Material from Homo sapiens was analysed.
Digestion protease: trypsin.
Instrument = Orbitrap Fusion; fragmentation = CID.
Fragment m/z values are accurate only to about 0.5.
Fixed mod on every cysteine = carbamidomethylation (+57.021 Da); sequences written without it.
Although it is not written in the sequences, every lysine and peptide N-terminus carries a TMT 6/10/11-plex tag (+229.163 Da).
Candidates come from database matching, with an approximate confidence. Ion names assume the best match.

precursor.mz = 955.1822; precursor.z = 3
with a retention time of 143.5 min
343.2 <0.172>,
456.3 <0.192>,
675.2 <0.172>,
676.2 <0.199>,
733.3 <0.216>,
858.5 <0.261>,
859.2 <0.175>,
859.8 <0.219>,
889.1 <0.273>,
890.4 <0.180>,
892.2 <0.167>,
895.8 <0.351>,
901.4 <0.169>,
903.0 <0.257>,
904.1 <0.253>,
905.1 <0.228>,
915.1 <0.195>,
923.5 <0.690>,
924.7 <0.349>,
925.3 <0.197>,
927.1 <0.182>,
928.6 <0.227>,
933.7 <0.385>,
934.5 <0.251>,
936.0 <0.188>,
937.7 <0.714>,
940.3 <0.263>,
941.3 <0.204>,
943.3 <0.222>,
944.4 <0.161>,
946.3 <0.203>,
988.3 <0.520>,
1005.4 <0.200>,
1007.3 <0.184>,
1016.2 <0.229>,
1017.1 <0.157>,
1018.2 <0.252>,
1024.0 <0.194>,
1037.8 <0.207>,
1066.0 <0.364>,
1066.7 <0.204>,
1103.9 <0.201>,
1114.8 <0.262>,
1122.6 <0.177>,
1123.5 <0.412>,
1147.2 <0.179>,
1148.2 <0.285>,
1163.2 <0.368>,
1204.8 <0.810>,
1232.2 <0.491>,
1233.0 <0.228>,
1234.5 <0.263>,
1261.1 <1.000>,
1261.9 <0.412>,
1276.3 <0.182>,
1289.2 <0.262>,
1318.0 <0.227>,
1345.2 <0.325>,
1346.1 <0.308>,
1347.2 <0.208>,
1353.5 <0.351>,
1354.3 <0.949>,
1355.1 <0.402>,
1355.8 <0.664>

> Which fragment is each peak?
1037.8 [y15++], 1066.0 [y16++], 1123.5 [y17++], 1204.8 [y18++], 1261.1 [y19++], 343.2 [b1], 456.3 [b2], 733.3 [b4], 923.5 [b12++], 988.3 [b13++], 1024.0 [b14++], 1103.9 [b15++], 1232.2 [b17++], 1345.2 [b19++], 859.2 [b11++ or y12-H2O++]

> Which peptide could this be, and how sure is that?
ILYNGPEITKEEEACQELLR [very high, 99%]

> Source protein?
Probable E3 ubiquitin-protein ligase HECTD4 (HECTD4, Q9Y4D8), residues 792 to 811.